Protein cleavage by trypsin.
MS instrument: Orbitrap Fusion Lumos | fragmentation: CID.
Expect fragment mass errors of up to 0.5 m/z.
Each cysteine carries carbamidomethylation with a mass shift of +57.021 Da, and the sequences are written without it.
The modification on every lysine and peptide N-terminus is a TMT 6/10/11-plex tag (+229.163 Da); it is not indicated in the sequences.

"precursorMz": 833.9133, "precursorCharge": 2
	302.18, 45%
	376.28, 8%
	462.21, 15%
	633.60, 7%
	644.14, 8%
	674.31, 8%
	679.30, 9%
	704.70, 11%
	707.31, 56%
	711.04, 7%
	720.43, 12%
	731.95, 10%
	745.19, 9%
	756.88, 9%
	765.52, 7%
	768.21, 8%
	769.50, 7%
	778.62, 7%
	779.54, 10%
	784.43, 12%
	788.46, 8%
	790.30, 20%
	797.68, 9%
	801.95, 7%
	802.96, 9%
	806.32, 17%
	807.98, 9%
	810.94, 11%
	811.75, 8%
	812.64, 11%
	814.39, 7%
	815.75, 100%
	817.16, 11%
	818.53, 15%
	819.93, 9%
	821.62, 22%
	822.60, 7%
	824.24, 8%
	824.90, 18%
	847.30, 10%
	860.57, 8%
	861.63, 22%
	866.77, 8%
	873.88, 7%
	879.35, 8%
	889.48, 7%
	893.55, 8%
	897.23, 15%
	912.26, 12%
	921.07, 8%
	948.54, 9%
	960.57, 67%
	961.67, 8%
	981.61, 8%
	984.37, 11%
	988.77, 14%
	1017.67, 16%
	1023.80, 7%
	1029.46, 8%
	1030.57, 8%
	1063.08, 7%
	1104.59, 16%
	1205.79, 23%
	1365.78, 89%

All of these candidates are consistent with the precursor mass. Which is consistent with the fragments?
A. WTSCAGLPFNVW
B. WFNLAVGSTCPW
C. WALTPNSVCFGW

B, that is, WFNLAVGSTCPW. b and y ions that find a matching peak: 1 for A, 11 for B and 1 for C.

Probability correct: 99%
Ions assigned:
- 302.18: y2
- 462.21: y3
- 707.31: y6
- 788.46: y7-H2O
- 790.30: b4
- 806.32: y7
- 824.90: precursor-H2O(2+)
- 861.63: b5
- 960.57: b6
- 961.67: b6+i
- 1017.67: b7
- 1104.59: y10 or b8
- 1205.79: b9
- 1365.78: b10